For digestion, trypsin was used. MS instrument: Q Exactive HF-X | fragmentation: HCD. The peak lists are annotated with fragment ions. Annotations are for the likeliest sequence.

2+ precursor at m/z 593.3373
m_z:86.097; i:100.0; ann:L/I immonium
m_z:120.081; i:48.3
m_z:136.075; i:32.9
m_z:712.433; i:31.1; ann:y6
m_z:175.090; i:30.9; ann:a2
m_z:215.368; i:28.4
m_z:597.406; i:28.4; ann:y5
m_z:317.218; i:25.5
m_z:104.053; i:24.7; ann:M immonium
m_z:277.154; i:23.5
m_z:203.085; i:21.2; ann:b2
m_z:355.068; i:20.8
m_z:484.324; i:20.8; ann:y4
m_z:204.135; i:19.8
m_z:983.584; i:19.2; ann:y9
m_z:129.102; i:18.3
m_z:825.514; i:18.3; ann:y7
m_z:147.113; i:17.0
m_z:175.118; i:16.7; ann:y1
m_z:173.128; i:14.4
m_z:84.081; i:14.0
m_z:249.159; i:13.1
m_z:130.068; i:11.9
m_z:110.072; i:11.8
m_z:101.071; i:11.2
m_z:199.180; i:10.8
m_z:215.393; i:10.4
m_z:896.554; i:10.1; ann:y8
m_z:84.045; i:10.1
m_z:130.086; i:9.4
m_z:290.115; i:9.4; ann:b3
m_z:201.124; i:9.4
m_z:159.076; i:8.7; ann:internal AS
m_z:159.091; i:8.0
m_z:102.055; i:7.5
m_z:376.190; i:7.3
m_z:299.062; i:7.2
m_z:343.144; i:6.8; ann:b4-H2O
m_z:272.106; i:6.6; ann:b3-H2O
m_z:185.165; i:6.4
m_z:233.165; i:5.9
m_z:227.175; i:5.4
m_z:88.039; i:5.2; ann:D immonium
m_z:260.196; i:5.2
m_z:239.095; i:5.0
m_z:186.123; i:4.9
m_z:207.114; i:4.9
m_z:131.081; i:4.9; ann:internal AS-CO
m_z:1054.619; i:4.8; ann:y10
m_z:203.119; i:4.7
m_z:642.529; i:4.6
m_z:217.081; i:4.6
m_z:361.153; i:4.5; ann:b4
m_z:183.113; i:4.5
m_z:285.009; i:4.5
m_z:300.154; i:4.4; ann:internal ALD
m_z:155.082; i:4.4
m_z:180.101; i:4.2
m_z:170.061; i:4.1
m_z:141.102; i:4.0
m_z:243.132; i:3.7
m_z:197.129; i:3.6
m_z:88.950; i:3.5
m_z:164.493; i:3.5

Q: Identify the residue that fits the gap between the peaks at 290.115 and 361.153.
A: The gap is 71.038, which matches alanine (A), residue mass 71.037.

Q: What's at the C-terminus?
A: Arginine, written R.

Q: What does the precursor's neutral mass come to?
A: With 1.00728 as the proton mass, (m/z − 1.00728) × 2 = 1184.660 Da.

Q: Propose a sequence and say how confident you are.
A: {"MASALDLPLVR": "99%"}

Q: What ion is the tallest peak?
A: m/z 86.097 is L/I immonium: the immonium ion of leucine or isoleucine.

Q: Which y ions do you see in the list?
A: y1, y4, y5, y6, y7, y8, y9 and y10.

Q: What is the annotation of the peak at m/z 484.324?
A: m/z 484.324 is due to y4, that is, the last 4 residues (PLVR), charge 1+.

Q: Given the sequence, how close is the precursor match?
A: Theoretical m/z 593.3366; mass error +1.1 ppm.